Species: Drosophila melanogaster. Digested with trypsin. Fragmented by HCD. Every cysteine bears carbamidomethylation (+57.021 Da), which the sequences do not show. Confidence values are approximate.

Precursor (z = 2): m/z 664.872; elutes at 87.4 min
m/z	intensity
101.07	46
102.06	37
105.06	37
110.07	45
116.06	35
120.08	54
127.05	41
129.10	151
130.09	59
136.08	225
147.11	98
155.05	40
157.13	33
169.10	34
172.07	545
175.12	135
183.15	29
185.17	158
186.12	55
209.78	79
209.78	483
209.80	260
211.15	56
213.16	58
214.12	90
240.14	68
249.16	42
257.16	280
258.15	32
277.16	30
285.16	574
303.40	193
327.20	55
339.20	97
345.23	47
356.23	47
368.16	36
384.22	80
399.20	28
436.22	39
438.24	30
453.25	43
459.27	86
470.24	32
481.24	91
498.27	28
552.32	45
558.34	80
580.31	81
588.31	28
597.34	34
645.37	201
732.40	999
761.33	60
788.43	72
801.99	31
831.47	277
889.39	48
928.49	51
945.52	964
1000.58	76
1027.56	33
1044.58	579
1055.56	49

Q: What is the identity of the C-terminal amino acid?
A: R = arginine.

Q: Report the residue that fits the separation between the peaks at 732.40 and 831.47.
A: The gap amounts to 99.07; the matching residue is valine (V) at residue mass 99.07.

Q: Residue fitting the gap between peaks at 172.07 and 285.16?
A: The residue matching the gap of 113.09 is leucine or isoleucine (L/I), residue mass 113.08.

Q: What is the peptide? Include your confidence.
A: GNIVNVSSVNGIR
Posterior probability: 0.99

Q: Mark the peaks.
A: 155.05 [b2-NH3], 172.07 [b2], 175.12 [y1], 185.17 [int IV-CO], 186.12 [int VN-CO], 213.16 [int IV], 214.12 [int VN], 257.16 [a3], 285.16 [b3], 327.20 [int NIV], 345.23 [y3], 356.23 [a4], 384.22 [b4], 459.27 [y4], 481.24 [b5-NH3], 498.27 [b5], 558.34 [y5], 580.31 [b6-NH3], 597.34 [b6], 645.37 [y6], 732.40 [y7], 831.47 [y8], 928.49 [y9-NH3], 945.52 [y9], 1027.56 [y10-NH3], 1044.58 [y10]